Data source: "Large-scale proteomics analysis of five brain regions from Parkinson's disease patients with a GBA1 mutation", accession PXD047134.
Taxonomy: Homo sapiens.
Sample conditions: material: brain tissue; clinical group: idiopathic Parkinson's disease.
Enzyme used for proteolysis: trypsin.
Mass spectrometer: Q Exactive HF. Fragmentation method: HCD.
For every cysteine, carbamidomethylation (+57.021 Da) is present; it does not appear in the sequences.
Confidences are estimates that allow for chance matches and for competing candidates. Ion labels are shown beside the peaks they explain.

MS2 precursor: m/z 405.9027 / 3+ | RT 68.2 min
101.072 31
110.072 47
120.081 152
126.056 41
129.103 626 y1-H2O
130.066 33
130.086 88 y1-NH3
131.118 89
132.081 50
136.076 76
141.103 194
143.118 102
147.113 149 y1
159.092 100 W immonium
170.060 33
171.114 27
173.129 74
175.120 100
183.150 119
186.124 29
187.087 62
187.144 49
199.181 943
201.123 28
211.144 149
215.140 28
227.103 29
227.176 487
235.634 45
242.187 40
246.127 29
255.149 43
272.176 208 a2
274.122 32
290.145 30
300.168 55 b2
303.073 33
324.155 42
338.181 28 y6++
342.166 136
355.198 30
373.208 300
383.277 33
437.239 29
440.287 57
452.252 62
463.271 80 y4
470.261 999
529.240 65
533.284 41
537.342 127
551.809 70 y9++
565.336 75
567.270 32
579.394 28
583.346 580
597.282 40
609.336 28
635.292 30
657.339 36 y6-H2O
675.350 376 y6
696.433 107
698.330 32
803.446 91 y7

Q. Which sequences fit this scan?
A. LWLKPDMGKK
P(correct): 99%

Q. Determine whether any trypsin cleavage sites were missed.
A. The enzyme failed to cut after K9, giving a count of 1.

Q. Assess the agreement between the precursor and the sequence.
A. The theoretical m/z is 405.9021, which gives an error of +1.4 ppm.

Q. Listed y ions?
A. y1, y4, y6, y7 and y9.